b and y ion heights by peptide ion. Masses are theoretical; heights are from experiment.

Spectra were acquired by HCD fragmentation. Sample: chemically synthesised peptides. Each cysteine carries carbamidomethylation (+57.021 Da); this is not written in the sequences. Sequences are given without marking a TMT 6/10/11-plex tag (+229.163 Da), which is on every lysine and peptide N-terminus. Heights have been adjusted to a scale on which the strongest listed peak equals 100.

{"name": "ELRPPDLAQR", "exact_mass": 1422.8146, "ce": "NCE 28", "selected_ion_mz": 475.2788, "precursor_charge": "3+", "peaks": [[175.12, 24.3, "y1"], [314.70, 32.4, "b3²⁺"], [359.21, 16.2, "b1"], [374.21, 2.7, "y3"], [398.72, 21.6, "y7²⁺"], [469.27, 100.0, "b6²⁺"], [472.30, 8.1, "b2"], [487.30, 40.6, "y4"], [525.81, 13.5, "b7²⁺"], [533.31, 21.6, "y9²⁺"], [561.33, 27.0, "b8²⁺"], [602.33, 5.4, "y5"], [625.36, 29.7, "b9²⁺"], [699.38, 8.1, "y6"], [796.43, 16.2, "y7"]]}

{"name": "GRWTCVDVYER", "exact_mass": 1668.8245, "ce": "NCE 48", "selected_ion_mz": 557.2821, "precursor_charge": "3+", "peaks": [[175.12, 100.0, "y1"], [222.15, 13.0, "b2²⁺"], [287.19, 12.0, "b1"], [304.16, 10.0, "y2"], [315.19, 1.0, "b3²⁺"], [365.71, 2.0, "b4²⁺"], [443.29, 5.0, "b2"], [445.73, 11.0, "b5²⁺"], [467.22, 13.0, "y3"], [495.26, 4.0, "b6²⁺"], [552.78, 62.0, "b7²⁺"], [566.29, 33.0, "y4"], [681.32, 12.0, "y5"], [730.42, 2.0, "b4"], [780.39, 5.0, "y6"], [940.42, 2.0, "y7"], [1041.47, 3.0, "y8"], [1104.55, 5.0, "b7"]]}

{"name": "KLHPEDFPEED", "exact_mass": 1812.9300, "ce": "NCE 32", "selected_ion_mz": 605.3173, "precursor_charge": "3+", "peaks": [[134.04, 9.0, "y1"], [263.09, 3.0, "y2"], [294.22, 1.0, "b1²⁺"], [350.76, 2.0, "b2²⁺"], [419.29, 34.0, "b3²⁺"], [467.82, 1.0, "b4²⁺"], [489.18, 10.0, "y4"], [532.34, 9.0, "b5²⁺"], [587.43, 3.0, "b1"], [589.85, 100.0, "b6²⁺"], [663.38, 59.0, "b7²⁺"], [700.51, 3.0, "b2"], [711.91, 4.0, "b8²⁺"], [776.43, 16.0, "b9²⁺"], [837.57, 9.0, "b3"]]}

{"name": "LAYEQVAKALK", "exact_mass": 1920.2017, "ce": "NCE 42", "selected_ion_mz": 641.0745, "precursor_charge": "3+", "peaks": [[343.25, 100.0, "b1"], [376.28, 98.4, "y1"], [414.29, 62.9, "b2"], [459.33, 9.7, "y4²⁺"], [489.36, 41.9, "y2"], [494.85, 14.5, "y5²⁺"], [544.38, 11.3, "y6²⁺"], [560.40, 54.8, "y3"], [577.35, 33.9, "b3"], [608.41, 19.4, "y7²⁺"], [672.93, 14.5, "y8²⁺"], [681.41, 22.6, "b8²⁺"], [706.40, 45.2, "b4"], [716.93, 17.7, "b9²⁺"], [754.47, 14.5, "y9²⁺"], [773.47, 14.5, "b10²⁺"], [789.98, 25.8, "y10²⁺"], [834.46, 48.4, "b5"], [917.65, 12.9, "y4"], [933.52, 19.4, "b6"], [988.69, 14.5, "y5"], [1004.56, 19.4, "b7"], [1087.76, 6.5, "y6"]]}

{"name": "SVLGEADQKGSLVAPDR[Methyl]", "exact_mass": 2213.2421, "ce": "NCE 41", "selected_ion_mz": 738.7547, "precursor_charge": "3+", "peaks": [[189.13, 100.0, "y1"], [304.16, 1.0, "y2"], [317.20, 51.0, "b1"], [401.21, 16.0, "y3"], [416.27, 41.0, "b2"], [472.25, 15.0, "y4"], [529.35, 24.0, "b3"], [571.32, 8.0, "y5"], [586.38, 12.0, "b4"], [593.36, 4.0, "y9²⁺"], [657.39, 26.0, "y10²⁺"], [684.40, 4.0, "y6"], [693.90, 5.0, "b9²⁺"], [714.90, 2.0, "y11²⁺"], [715.42, 19.0, "b5"], [722.41, 4.0, "b10²⁺"], [750.42, 4.0, "y12²⁺"], [765.93, 14.0, "b11²⁺"], [771.44, 4.0, "y7"], [786.46, 6.0, "b6"], [814.94, 1.0, "y13²⁺"], [822.47, 10.0, "b12²⁺"], [828.46, 14.0, "y8"], [843.45, 5.0, "y14²⁺"], [872.01, 6.0, "b13²⁺"], [900.00, 4.0, "y15²⁺"], [901.48, 21.0, "b7"], [907.52, 3.0, "b14²⁺"], [949.53, 1.0, "y16²⁺"], [1013.56, 3.0, "b16²⁺"], [1185.72, 1.0, "y9"], [1428.80, 1.0, "y11"]]}

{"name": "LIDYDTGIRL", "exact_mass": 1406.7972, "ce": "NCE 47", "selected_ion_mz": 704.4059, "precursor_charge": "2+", "peaks": [[132.10, 2.0, "y1"], [288.20, 19.0, "y2"], [343.25, 96.0, "b1"], [401.29, 4.0, "y3"], [456.34, 33.0, "b2"], [458.31, 9.0, "y4"], [559.36, 78.0, "y5"], [571.37, 100.0, "b3"], [674.38, 3.0, "y6"], [734.43, 14.0, "b4"], [837.45, 17.0, "y7"], [849.46, 35.0, "b5"], [950.50, 6.0, "b6"], [952.47, 9.0, "y8"], [1007.52, 9.0, "b7"], [1065.56, 5.0, "y9"]]}

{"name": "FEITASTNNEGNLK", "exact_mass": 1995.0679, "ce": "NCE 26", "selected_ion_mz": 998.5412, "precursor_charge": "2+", "peaks": [[376.28, 93.8, "y1"], [377.24, 22.9, "b1"], [489.36, 22.9, "y2"], [506.28, 83.3, "b2"], [619.37, 100.0, "b3"], [660.42, 56.2, "y4"], [720.41, 58.3, "b4"], [789.47, 20.8, "y5"], [791.45, 62.5, "b5"], [878.48, 33.3, "b6"], [903.51, 22.9, "y6"], [979.53, 20.8, "b7"], [1017.55, 25.0, "y7"], [1093.57, 20.8, "b8"], [1118.60, 25.0, "y8"], [1205.63, 43.8, "y9"], [1207.62, 16.7, "b9"], [1276.67, 25.0, "y10"], [1336.66, 16.7, "b10"], [1377.72, 27.1, "y11"], [1490.80, 10.4, "y12"]]}